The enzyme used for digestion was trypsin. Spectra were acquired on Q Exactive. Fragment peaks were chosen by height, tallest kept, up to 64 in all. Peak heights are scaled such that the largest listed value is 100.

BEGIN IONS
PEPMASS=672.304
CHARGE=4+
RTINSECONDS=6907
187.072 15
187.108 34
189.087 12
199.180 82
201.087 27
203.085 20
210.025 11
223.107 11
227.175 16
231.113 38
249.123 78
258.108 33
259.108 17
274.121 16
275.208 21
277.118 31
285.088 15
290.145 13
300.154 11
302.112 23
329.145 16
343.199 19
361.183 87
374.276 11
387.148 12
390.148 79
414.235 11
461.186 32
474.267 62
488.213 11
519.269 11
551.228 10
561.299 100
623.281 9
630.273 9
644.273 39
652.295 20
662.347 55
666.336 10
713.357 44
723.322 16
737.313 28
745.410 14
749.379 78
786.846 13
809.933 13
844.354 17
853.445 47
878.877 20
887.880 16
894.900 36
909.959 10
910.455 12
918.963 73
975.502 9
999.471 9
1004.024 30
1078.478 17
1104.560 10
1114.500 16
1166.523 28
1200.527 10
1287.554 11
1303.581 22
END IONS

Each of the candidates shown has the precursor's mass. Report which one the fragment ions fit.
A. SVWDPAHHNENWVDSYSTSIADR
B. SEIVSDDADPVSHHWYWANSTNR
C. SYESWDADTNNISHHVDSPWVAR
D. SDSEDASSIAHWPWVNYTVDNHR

Answer: A

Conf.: 99%
Ion assignments: 561.299 is y5 | 361.183 is y3 | 749.379 is y7 | 474.267 is y4 | 662.347 is y6 | 644.273 is b11++ | 187.108 is b2 | 737.313 is b12++ | 887.880 is b15++ | 1114.500 is y10 | 786.846 is b13++ | 290.145 is y2 | 488.213 is b4 | 300.154 is IAD internal | 1287.554 is b11 | 999.471 is y9
Probable second peptide in the scan: LIDAEAVHGDEQAFWSAR (3+), giving 227.175 is b2 | 519.269 is y4 | 666.336 is y5 | 1166.523 is y10 | 1303.581 is y11